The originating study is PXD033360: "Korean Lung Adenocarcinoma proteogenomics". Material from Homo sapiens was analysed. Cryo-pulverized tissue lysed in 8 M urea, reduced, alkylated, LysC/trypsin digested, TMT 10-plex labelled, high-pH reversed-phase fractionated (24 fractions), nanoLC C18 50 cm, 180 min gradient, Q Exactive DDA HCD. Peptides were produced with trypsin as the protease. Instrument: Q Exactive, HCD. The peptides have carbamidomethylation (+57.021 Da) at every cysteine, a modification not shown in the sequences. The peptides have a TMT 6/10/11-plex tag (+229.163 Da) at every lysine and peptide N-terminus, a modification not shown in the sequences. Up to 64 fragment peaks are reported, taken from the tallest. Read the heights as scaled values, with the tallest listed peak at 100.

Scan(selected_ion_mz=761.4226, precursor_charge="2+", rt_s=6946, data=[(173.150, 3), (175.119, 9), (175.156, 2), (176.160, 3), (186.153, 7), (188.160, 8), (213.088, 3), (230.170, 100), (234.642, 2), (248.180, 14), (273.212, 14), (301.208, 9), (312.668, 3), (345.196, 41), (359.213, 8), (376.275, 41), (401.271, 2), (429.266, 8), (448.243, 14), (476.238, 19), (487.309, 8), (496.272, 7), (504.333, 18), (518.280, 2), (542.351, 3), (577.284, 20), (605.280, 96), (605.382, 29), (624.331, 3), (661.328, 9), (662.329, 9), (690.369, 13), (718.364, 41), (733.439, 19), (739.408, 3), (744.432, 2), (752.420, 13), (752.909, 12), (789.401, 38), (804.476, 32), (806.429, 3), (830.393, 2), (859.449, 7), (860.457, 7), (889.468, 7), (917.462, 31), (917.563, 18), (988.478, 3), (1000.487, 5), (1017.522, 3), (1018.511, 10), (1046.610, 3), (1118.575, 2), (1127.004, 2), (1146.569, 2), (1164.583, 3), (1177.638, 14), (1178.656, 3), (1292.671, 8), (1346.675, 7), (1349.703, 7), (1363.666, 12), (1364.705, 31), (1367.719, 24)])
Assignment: DMEIAQTQK
Probability correct: 99%
Molecular formula: C59[13C]8H114N14[15N]2O21S
Precursor error: +2.1 ppm
Backbone bonds with an ion: 8 of 8
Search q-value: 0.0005
Organism: Homo sapiens
Order taken from the database: none
Annotation: 230.17 = whole tag | 345.20 = b1 | 376.28 = y1 | 448.24 = a2 | 476.24 = b2 | 487.31 = y2-17 | 504.33 = y2 | 577.28 = a3 | 605.28 = b3 | 605.38 = y3 | 690.37 = a4 | 718.36 = b4 | 733.44 = y4 | 752.42 = p-18^2+ | 752.91 = p-17^2+ | 789.40 = b5 | 804.48 = y5 | 889.47 = a6 | 917.46 = b6 | 917.56 = y6 | 1000.49 = b7-18 | 1018.51 = b7 | 1046.61 = y7 | 1118.58 = a8 | 1146.57 = b8 | 1177.64 = y8